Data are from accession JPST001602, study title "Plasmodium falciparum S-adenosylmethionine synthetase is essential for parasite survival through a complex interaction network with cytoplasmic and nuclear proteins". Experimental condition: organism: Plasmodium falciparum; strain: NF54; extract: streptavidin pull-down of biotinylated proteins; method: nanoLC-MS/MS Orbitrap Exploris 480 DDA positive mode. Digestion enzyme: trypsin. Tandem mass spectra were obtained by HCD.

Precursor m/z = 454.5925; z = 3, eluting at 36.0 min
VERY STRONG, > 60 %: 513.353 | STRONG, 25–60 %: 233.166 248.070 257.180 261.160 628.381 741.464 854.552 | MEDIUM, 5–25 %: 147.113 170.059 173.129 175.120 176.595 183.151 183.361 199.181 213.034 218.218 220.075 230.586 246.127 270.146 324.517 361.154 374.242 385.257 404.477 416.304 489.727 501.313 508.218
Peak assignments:
147.113  y1 +K
416.304  y3 +LR
513.353  y4 +P
257.180  y4²⁺
628.381  y5 +D
741.464  y6 +L
854.552  y7 +L
501.313  y8²⁺ +F
248.070  b2 +SC[Carbamidomethyl]
361.154  b3 +L
508.218  b4 +F
220.075  a2
233.166  int LF-CO
261.160  int LF
Putative peptide: SC[Carbamidomethyl]LFLLDPLRK
Probability correct: 0.99
Lower-ranked matches: none close
Mods: carbamidomethylation on C2
Calculated monoisotopic mass: 1360.7537 Da
Cleavages seen: 8 of 10
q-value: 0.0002
Neutral mass: 1360.756 Da
Stretches of unproven order: S1-C2, L9-R10